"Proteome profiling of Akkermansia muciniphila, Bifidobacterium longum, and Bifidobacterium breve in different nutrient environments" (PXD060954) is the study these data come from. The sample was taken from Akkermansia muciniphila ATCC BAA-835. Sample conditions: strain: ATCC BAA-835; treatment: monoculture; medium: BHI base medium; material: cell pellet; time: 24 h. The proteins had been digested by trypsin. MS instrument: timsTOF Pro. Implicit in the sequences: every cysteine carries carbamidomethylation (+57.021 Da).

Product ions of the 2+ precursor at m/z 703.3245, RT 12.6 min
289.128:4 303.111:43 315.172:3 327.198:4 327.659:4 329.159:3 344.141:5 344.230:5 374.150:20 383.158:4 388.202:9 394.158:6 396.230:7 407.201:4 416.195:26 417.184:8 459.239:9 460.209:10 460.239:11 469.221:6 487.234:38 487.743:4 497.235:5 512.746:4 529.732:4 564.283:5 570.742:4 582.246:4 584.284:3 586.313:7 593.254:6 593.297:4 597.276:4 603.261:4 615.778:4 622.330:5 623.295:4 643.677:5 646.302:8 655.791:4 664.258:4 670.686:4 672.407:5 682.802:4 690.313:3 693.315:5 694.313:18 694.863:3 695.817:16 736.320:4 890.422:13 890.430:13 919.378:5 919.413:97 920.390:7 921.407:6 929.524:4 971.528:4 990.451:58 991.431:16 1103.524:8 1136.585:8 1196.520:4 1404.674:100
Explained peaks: 303.111 is b3 | 388.202 is a4 | 416.195 is b4 | 459.239 is a5 | 460.209 is y7++ | 469.221 is b5-H2O | 487.234 is b5 | 584.284 is b6 | 693.315 is y5 | 694.313 is precursor-H2O++ | 919.413 is y7 | 921.407 is b9-H2O | 990.451 is y8 | 1103.524 is y9
Top hit: CAALAPEEPEYR
Confidence: 99%
Modifications: only the fixed ones; Molecular formula: C60H92N16O21S; Calculated monoisotopic mass: 1404.6344 Da; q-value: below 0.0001; Protein: Uncharacterized protein (Amuc_2123, B2UPQ4); Location: 186-197; Order taken from the database: C1-A3, E8-R12